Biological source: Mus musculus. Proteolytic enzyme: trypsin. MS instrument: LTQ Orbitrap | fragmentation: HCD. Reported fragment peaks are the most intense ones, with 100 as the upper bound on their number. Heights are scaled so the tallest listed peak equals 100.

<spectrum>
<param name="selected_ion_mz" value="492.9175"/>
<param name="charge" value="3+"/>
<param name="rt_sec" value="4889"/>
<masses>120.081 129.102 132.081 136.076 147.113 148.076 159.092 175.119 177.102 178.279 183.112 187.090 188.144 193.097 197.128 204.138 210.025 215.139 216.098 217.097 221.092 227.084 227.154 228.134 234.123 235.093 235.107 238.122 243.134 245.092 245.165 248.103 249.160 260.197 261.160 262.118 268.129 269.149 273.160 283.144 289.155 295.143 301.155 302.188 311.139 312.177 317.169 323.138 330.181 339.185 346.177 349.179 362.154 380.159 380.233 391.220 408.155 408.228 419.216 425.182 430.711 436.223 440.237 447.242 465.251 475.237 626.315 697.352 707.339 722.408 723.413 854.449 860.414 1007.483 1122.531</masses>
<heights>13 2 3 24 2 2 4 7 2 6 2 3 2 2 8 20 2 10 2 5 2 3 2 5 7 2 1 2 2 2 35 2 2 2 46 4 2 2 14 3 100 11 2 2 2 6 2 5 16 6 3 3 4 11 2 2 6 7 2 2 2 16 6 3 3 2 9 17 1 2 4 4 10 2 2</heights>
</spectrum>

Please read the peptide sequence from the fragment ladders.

Precursor neutral mass is 1475.731 Da (m/z 492.9175, charge state 3+).

y ladder, read from the C-terminal end, beginning with water plus a proton (19.018):
y1 175.119: +156.101 = R
y2 312.177: +137.058 = H
y3 440.237: +128.060 = Q
y4 626.315: +186.078 = W
y5 697.352: +71.037 = A
y6 860.414: +163.062 = Y
y7 1007.483: +147.069 = F
Spacing between the final y ion and MH+: 469.25 = a gap, not read here

These singly charged ions give only part of the sequence: {469.25}FYAWQHR.

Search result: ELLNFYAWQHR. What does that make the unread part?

ELLN weighs 469.254, for the gap of 469.25.
Whole peptide: calculated 1475.731 Da, measured 1475.731.

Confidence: 0.99
Fragment ions: immonium F at 120.081, immonium Y at 136.076, immonium W at 159.092, y1 at 175.119, a2 at 215.139, b2 at 243.134, y2 at 312.177, y5++ at 349.179, int(NFY) at 425.182, y6++ at 430.711, y3 at 440.237, y4 at 626.315, y5 at 697.352, y6 at 860.414, y7 at 1007.483